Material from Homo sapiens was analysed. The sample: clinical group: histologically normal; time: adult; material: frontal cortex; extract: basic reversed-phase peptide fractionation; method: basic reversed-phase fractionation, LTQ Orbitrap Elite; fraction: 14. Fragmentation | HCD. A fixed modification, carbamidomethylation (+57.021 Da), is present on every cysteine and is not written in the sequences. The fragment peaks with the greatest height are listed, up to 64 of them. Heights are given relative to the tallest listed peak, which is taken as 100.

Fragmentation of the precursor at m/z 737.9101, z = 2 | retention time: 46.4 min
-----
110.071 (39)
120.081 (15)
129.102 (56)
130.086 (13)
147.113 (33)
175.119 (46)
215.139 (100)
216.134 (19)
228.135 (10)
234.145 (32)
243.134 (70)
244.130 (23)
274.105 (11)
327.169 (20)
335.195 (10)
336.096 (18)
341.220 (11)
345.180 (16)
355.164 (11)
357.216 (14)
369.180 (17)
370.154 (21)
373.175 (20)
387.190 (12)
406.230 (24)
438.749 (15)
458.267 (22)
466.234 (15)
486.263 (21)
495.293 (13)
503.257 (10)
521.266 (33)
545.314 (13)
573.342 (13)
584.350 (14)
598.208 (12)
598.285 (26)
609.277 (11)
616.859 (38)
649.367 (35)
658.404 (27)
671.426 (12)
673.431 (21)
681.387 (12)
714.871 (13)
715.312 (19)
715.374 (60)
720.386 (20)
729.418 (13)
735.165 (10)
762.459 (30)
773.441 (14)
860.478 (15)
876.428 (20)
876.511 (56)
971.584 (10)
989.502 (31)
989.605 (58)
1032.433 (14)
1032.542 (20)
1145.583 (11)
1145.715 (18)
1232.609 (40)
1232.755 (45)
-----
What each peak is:
215.139,a2
243.134,b2
129.102,y1-H2O
616.859,y12++
649.367,y6
147.113,y1
521.266,y5
234.145,y2
406.230,y4
244.130,int SGV
458.267,a5
486.263,b5
373.175,int ESGV
216.134,y2-H2O
369.180,b4-H2O
438.749,y8++
357.216,int LKD
130.086,y1-NH3
573.342,y11++
495.293,y9++
387.190,b4
274.105,int ESG
341.220,int INL
335.195,y3
503.257,y5-H2O
Candidate: IESGVINLKDATSK
Assignment confidence: 99%
Molecular formula: C63H111N17O23; Theoretical neutral mass: 1473.8039 Da; Explained intensity: 43%; Protein match: ATP synthase F(1) complex subunit beta, mitochondrial (ATP5F1B, P06576); Stretches of unproven order: I1-E2, N7-L8